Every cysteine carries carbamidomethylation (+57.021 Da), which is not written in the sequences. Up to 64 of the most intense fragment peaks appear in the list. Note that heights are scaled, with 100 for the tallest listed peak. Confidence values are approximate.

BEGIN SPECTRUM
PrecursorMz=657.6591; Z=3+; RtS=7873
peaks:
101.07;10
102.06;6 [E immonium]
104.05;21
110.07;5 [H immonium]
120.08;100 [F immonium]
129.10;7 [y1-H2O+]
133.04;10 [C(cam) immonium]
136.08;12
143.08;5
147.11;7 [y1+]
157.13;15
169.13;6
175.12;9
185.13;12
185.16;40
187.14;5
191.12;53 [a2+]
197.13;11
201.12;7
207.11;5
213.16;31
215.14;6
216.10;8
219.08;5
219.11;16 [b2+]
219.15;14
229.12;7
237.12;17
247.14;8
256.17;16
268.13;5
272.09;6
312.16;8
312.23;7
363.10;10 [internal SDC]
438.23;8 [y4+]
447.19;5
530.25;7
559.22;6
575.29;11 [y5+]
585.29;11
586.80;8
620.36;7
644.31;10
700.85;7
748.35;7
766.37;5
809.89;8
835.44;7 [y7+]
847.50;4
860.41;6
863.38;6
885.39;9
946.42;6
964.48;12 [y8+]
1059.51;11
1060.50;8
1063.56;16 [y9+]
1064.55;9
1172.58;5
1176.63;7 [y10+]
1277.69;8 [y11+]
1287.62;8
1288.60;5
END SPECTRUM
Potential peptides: {"AFSDCLTIVEFLHSFGK": "99%"}
Formula: C91H135N21O26S
Calculated monoisotopic mass: 1969.9608 Da
Precursor mass error: -2.7 ppm
Share of listed intensity explained: 39%
Backbone bonds with an ion: 9 of 16
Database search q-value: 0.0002
Source protein: Bromodomain adjacent to zinc finger domain protein 2A (Baz2a, Q91YE5)
Position in protein: 841-857
Protein's organism: Mus musculus

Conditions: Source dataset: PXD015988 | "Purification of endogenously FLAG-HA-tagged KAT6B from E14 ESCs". organism=Mus musculus. Nuclear extract, anti-FLAG bead pull-down, 3xFLAG peptide elution, SDS-PAGE, in-gel trypsin digestion, StageTip cleanup; nanoLC on 50 cm EASY-Spray column, Orbitrap Fusion Lumos DDA with HCD and ion trap MS2. Conditions of this sample: strain: E14 embryonic stem cells; material: nuclear extract; genotype: endogenous N-terminal FLAG-HA-tagged Kat6b; treatment: FLAG affinity purification, bait KAT6B; extract: anti-FLAG pull-down eluate, in-gel trypsin digest. Protease for the digest: trypsin. Spectra were acquired by HCD fragmentation; the instrument was Orbitrap Fusion Lumos.